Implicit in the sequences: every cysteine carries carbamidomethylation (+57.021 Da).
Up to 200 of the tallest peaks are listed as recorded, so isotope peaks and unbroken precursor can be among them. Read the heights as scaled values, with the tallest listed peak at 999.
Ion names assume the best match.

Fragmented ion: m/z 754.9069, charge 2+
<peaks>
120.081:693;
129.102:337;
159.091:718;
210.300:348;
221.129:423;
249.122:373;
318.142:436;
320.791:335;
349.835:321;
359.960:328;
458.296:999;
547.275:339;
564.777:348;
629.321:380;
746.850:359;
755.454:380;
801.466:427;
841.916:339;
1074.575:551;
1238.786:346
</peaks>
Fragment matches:
458.296,y4
801.466,y7 +ETL
1074.575,y9 +CL
249.122,b2 +FT
129.102,y1-H2O
318.142,b3-H2O
221.129,a2
120.081,imm F
Suggested sequence: FTSVCLETLPTLK
Assignment confidence: 0.90
Other candidates: nothing close
PTMs: only the fixed ones | Molecular formula: C68H113N15O21S | Theoretical neutral mass: 1507.7956 Da | Share of listed intensity explained: 48% | Bond coverage: 4 of 12 | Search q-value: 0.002 | Protein match: Elongation factor-like 1 (CELE_K10C3.5, O17944) | Protein's organism: Caenorhabditis elegans

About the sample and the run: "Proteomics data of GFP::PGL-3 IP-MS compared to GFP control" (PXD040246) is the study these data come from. The sample was obtained from Caenorhabditis elegans. The sample: material: embryos; treatment: heat stress (26 °C); extract: GFP-Trap immunoprecipitation. Proteins were cut into peptides with trypsin. Instrument: Orbitrap Exploris 480; fragmentation: HCD.